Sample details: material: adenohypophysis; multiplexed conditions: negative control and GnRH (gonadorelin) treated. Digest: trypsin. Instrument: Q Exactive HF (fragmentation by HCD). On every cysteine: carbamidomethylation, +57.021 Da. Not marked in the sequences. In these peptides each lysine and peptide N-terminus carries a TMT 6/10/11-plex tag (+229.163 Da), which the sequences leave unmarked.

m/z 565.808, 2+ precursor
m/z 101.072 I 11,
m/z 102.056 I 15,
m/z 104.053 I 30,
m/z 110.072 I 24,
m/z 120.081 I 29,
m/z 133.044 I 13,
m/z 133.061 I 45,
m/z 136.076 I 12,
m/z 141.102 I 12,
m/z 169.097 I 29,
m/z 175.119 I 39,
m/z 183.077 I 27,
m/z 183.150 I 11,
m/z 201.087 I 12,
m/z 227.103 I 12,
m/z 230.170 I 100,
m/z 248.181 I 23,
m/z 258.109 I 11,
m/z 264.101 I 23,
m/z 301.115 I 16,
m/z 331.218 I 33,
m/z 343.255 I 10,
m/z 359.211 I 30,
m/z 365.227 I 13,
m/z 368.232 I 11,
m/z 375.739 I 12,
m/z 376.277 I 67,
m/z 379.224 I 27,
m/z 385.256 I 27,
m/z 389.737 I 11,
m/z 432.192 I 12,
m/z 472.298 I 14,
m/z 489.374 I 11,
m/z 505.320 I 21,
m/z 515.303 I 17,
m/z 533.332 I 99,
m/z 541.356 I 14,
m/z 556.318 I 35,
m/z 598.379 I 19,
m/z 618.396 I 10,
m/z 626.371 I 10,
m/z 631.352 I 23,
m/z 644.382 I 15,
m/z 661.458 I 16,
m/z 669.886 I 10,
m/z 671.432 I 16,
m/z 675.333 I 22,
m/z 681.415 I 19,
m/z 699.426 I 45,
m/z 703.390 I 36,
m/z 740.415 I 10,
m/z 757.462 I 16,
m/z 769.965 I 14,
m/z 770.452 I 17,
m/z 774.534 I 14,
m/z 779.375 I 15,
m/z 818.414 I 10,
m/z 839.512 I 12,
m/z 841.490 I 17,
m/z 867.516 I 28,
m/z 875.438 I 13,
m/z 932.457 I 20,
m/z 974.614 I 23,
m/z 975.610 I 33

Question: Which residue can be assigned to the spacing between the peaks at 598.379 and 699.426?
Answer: The observed gap, 101.047, agrees with the residue mass of threonine (T), 101.048.

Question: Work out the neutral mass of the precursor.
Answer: It is 1129.601 Da, since (m/z − 1.00728) × 2 gives that value.

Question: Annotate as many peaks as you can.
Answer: y1 at 133.061; y2 at 264.101; y4 at 432.192; b1 at 331.218; b3 at 541.356; b4 at 598.379; b5 at 699.426; b7 at 867.516; b5-H2O at 681.415; a5 at 671.432; immonium M at 104.053; whole tag at 230.170

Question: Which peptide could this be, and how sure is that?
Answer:
* TPIGTPAMN 0.99

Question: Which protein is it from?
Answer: Splicing factor 3B subunit 1 (Sf3b1, G3V7T6), residues 358 to 366 (shared; other genes: 1).

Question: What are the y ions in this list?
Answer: y1, y2 and y4.

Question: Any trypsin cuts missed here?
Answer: There are none.

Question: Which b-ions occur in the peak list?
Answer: b1, b3, b4, b5 and b7.